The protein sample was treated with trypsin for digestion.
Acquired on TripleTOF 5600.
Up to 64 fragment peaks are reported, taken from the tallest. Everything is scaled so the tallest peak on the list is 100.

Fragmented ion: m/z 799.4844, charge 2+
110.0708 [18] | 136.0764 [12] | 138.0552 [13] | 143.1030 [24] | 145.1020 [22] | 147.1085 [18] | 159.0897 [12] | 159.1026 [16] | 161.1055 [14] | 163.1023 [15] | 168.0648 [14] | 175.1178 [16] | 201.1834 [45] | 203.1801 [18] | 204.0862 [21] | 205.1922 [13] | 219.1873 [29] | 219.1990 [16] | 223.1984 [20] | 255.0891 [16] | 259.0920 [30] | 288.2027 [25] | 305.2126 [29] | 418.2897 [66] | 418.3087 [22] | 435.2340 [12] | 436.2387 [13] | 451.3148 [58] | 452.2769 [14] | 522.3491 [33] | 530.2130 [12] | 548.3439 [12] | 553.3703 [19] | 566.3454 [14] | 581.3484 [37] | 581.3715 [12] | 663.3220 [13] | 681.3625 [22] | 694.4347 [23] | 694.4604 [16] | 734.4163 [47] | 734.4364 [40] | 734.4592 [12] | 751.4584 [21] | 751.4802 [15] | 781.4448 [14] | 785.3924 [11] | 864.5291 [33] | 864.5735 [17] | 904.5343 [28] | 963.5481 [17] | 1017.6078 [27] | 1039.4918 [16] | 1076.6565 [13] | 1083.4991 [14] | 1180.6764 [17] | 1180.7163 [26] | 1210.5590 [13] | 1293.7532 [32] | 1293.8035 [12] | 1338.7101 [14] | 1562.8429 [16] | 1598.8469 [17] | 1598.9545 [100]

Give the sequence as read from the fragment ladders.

For precursor m/z 799.4844 and charge 2+: neutral mass 1596.954 Da.

y ladder, starting at 19.018 for water plus a proton, read from the C-terminus:
y1 451.3148: +432.2970 = K(+304.21)
y2 522.3491: +71.0343 = A
y4 734.4364: +212.0873 = a gap, perhaps D + P
y6 904.5343: +170.0979 = a gap, perhaps A + V, or G + L/I
y7 1017.6078: +113.0735 = L/I
y8 1180.6764: +163.0686 = Y
Delta mass, final y ion to intact peptide (MH+): 417.29 = L/I with the terminal +304.21

In the b series, reading runs from the N-terminus and begins at a proton (1.007):
b1 418.2897: +417.2824 = L/I with the terminal +304.21
b2 581.3484: +163.0587 = Y
b3 694.4347: +113.0863 = L/I
b4 751.4584: +57.0237 = G
b5 864.5291: +113.0707 = L/I

So far the sequence reads [+304.2054]-LYLGL[gap 212.0873]AK[+304.2054], with masses in place of the unread parts. L is written for L/I.

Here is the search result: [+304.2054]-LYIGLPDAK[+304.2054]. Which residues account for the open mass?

PD accounts for the 212.0873 gap (calc. 212.080).
Its calculated mass is 1596.970 Da, and the precursor gives 1596.954.

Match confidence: 99%
Ions assigned: y1 (451.31), y2 (522.35), y4 (734.44), y6 (904.53), y7 (1017.61), y8 (1180.68), b1 (418.29), b2 (581.35), b3 (694.43), b4 (751.46), b5 (864.53), a2 (553.37), Y immonium (136.08)